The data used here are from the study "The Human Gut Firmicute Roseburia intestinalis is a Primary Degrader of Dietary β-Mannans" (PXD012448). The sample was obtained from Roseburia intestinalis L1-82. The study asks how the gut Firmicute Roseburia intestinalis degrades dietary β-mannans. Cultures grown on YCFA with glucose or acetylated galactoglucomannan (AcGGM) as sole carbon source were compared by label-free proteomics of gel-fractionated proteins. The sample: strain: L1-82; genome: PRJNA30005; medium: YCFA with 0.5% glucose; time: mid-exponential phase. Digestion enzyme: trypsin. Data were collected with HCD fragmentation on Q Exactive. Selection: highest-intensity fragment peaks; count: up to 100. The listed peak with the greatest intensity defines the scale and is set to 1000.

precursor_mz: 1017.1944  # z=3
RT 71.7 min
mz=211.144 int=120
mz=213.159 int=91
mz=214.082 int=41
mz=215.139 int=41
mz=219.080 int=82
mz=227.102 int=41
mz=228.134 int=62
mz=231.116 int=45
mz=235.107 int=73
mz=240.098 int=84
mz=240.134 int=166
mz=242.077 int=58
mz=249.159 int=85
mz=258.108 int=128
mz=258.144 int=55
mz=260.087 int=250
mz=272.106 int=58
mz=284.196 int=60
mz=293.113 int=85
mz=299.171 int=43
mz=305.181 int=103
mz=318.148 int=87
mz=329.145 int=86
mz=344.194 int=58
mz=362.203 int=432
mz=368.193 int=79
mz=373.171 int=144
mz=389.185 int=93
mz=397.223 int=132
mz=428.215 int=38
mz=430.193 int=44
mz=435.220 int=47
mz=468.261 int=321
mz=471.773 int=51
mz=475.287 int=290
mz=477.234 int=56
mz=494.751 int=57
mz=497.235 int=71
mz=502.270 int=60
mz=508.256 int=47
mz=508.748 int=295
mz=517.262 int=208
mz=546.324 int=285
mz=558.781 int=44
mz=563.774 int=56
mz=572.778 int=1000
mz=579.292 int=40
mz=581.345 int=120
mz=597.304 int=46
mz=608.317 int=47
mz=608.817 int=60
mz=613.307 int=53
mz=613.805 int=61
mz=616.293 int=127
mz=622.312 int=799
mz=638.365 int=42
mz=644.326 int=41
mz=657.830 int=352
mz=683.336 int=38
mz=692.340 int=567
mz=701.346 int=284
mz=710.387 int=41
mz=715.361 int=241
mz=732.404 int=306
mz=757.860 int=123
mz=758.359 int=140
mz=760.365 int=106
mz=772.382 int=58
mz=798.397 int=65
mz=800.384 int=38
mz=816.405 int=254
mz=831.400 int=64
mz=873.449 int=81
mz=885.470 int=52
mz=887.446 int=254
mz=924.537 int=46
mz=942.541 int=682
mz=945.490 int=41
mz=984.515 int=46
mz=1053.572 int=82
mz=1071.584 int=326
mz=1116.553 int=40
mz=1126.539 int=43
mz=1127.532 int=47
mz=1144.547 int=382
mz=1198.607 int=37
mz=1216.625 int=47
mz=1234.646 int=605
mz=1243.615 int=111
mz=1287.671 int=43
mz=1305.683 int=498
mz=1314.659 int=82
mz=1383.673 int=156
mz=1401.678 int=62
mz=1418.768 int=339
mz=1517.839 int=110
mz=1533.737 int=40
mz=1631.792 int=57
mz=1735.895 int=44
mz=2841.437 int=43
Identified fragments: y3 +TGK at 305.181 | y4 +G at 362.203 | y5 +I at 475.287 | y6 +A at 546.324 | y7 +W at 732.404 | y9 +PI at 942.541 | y9 2+ at 471.773 | y10 +E at 1071.584 | y11 +Y at 1234.646 | y12 +A at 1305.683 | y13 +I at 1418.768 | y14 +V at 1517.839 | y16 +SM at 1735.895 | b2 +(+57.02)-SD at 260.087 | b3 +L at 373.171 | b5 +KD at 616.293 | b6 +V at 715.361 | b7 +T at 816.405 | b8 +A at 887.446 | b9 2+ +E at 508.748 | b10 +Q at 1144.547 | b10 2+ at 572.778 | b11 +V at 1243.615 | b11 2+ at 622.312 | b12 +A at 1314.659 | b12 2+ at 657.830 | b13 +S at 1401.678 | b13 2+ at 701.346 | b15 +MV at 1631.792 | y4-H2O at 344.194 | y9-H2O at 924.537 | y10-H2O at 1053.572 | y11-H2O at 1216.625 | y11-H2O 2+ at 608.817 | y12-H2O at 1287.671 | b2-H2O at 242.077 | b7-H2O at 798.397 | b8-H2O 2+ at 435.220 | b10-H2O at 1126.539 | b10-H2O 2+ at 563.774 | b11-H2O 2+ at 613.307 | b13-H2O at 1383.673 | b13-H2O 2+ at 692.340 | b14-H2O 2+ at 757.860 | b14-NH3 2+ at 758.359 | a10 at 1116.553 | internal PI at 211.144 | internal VI at 213.159 | internal SM at 219.080 | internal EP at 227.102 | internal QV at 228.134 | internal MV at 231.116 | internal AY at 235.107 | internal EQ-H2O at 240.098 | internal VAS-H2O at 240.134 | internal EQ at 258.108 | internal VAS at 258.144 | internal VIA at 284.196 | internal YE at 293.113 | internal QVA at 299.171 | internal SMV at 318.148 | internal AEQ at 329.145 | internal VASM at 389.185 | internal PIW at 397.223 | internal AEQV at 428.215 | internal TAEQ at 430.193 | internal PIWA at 468.261 | internal IAYE at 477.234 | internal PIWAI at 581.345 | internal PIWAIG at 638.365 | b11-H2O 2+ iso1 at 613.805 | b10-H2O iso1 at 1127.532
Proposed sequence: (+57.02)-SDLKDVTAEQVASMVIAYEPIWAIGTGK
ID confidence: 65%
Not ruled out: SD(+57.02)LKDVTAEQVASMVIAYEPIWAIGTGK [5%]
Observed mass: 3048.561 Da